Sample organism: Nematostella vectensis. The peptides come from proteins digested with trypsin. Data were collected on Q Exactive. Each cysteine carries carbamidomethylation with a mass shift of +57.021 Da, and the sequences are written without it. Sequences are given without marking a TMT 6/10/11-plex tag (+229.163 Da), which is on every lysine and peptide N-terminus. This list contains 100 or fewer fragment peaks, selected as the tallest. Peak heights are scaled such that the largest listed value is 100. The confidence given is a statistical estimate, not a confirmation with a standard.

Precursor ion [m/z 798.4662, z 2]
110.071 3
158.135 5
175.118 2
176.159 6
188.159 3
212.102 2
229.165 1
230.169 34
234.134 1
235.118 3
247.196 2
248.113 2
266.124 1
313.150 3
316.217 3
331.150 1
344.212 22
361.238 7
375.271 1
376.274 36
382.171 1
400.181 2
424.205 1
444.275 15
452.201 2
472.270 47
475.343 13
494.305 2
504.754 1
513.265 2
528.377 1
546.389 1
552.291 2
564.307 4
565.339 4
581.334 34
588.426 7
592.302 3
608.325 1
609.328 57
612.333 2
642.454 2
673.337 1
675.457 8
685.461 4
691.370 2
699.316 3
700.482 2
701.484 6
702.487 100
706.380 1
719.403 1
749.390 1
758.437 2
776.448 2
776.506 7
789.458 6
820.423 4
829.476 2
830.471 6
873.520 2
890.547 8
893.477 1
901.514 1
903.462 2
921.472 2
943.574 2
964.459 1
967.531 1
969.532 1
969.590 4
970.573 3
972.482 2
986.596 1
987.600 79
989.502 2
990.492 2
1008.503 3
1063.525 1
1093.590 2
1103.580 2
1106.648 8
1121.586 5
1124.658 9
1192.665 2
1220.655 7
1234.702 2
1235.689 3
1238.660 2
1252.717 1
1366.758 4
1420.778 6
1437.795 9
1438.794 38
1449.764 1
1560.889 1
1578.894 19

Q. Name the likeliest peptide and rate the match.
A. {"NQHPNTSLVK": 0.99}

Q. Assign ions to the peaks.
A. 376.274 is y1+ | 475.343 is y2+ | 588.426 is y3+ | 675.457 is y4+ | 776.506 is y5+ | 890.547 is y6+ | 987.600 is y7+ | 494.305 is y7++ | 1124.658 is y8+ | 1252.717 is y9+ | 344.212 is b1+ | 472.270 is b2+ | 609.328 is b3+ | 706.380 is b4+ | 820.423 is b5+ | 921.472 is b6+ | 1008.503 is b7+ | 504.754 is b7++ | 1121.586 is b8+ | 1220.655 is b9+ | 873.520 is y6-NH3+ | 969.590 is y7-H2O+ | 970.573 is y7-NH3+ | 1106.648 is y8-H2O+ | 1234.702 is y9-H2O+ | 1235.689 is y9-NH3+ | 592.302 is b3-NH3+ | 903.462 is b6-H2O+ | 990.492 is b7-H2O+ | 1103.580 is b8-H2O+ | 552.291 is b8-H2O++ | 316.217 is a1+ | 444.275 is a2+ | 581.334 is a3+ | 893.477 is a6+ | 1093.590 is a8+ | 1192.665 is a9+ | 789.458 is p-H2O++ | 212.102 is int(PN) | 235.118 is int(HP) | 266.124 is int(QH) | 313.150 is int(PNT) | 400.181 is int(PNTS) | 513.265 is int(PNTSL) | 612.333 is int(PNTSLV) | 110.071 is H immonium | 230.169 is intact tag